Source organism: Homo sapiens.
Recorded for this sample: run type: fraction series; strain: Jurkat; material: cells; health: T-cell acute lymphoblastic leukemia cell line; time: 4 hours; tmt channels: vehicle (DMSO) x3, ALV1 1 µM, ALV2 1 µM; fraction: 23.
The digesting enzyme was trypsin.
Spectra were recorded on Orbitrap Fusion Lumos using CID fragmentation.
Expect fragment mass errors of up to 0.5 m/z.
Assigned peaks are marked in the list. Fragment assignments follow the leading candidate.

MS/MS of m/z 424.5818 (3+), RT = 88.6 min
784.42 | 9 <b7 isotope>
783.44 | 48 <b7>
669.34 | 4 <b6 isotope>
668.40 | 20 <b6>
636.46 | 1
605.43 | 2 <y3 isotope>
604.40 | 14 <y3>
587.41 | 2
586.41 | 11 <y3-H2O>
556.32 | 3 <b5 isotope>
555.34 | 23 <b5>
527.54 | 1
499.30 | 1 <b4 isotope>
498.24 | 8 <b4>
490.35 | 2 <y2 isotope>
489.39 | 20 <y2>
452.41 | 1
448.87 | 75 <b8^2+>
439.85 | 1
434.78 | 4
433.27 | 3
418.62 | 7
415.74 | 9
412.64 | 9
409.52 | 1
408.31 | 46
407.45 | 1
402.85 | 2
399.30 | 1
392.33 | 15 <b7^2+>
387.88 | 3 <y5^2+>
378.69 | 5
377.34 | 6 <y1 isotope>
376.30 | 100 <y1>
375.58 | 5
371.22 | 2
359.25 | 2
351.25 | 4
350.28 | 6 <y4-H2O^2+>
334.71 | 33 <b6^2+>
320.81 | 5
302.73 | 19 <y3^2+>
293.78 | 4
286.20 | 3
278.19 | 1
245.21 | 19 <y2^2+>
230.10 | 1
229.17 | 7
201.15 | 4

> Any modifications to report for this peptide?
Yes. To report: a TMT 6/10/11-plex tag on K9.

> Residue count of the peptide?
Residues: 9.

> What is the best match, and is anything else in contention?
#1 HNVFGLDLK[TMT6plex], 0.99